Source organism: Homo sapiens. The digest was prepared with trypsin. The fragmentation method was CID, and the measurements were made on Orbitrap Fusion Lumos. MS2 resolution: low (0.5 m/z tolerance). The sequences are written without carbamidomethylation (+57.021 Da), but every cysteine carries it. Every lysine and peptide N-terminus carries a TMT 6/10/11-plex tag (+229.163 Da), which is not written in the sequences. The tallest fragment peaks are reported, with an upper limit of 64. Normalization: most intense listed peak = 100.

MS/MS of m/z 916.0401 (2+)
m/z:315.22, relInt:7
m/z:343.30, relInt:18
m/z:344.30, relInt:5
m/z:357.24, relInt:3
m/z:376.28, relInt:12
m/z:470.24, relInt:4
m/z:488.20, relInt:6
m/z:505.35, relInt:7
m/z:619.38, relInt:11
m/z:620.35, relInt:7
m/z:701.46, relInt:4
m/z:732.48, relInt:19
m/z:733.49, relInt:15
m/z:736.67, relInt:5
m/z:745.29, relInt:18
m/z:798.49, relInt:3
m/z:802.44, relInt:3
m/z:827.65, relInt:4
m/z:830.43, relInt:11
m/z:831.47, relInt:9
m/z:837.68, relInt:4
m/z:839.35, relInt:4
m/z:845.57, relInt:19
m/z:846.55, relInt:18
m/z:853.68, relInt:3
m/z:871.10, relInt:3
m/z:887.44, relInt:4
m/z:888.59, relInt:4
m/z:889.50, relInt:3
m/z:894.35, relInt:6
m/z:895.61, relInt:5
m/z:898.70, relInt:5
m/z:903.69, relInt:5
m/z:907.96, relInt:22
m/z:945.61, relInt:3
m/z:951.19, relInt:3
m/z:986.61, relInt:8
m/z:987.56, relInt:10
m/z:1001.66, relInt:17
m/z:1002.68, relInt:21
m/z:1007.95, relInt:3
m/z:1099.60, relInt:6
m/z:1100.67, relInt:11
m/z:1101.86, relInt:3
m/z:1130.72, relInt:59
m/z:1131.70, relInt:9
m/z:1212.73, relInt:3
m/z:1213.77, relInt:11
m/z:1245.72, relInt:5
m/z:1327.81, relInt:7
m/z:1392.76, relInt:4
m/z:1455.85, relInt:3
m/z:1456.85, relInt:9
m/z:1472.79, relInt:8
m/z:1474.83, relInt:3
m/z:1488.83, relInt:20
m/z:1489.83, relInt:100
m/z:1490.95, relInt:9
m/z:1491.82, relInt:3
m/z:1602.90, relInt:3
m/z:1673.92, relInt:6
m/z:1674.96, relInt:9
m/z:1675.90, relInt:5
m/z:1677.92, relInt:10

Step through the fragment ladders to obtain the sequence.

The precursor has m/z 916.0401 and charge 2+, which gives a neutral mass of 1830.066 Da.

y series, read from the C-terminus, starting from water plus a proton (19.018):
y1 376.28: +357.26 = K(+229.16)
y2 505.35: +129.07 = E
y3 619.38: +114.03 = N
y4 732.48: +113.10 = L/I
y5 845.57: +113.09 = L/I
y? 1001.66: +156.09 = a gap that may be R, or G + V (this step gives no order)
y? 1130.72: +129.06 = E
y? 1488.83: +358.11 = residues not identified by this step
What is left from the last y ion to MH+: 342.24 = L/I with the terminal +229.16

For the b series, read from the N-terminus and start from a proton (1.007):
b1 343.30: +342.29 = L/I with the terminal +229.16
b? 701.46: +358.16 = residues not identified by this step
b? 830.43: +128.97 = E
b? 887.44: +57.01 = G
b? 986.61: +99.17 = V
b? 1099.60: +112.99 = L/I
b? 1212.73: +113.13 = L/I
b? 1455.85: +243.12 = a gap that may be D + Q, or E + N, or G + W, or R + S (this step gives no order)
From: last b ion; to: whole peptide (MH+ - H2O); difference: 357.21 = K(+229.16)

These steps get as far as L<gap 358.16>EGVLLNEK, leaving the gaps open. L stands for leucine or isoleucine, which have the same mass.

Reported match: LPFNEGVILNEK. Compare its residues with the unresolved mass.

358.16: PFN, 358.164 by calculation
The peptide's calculated mass is 1830.066 Da.

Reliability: 0.99
Peak identities: a1+ = 315.22, b1+ = 343.30, y1+ = 376.28, y2+ = 505.35, y3+ = 619.38, b4+ = 701.46, y4+ = 732.48, y11++ = 745.29, a5+ = 802.44, y5-H2O+ = 827.65, b5+ = 830.43, y5+ = 845.57, b6+ = 887.44, b7+ = 986.61, y7+ = 1001.66, b8+ = 1099.60, y8+ = 1130.72, y8+ isotope = 1131.70, b9+ = 1212.73, b11+ = 1455.85, y11+ = 1488.83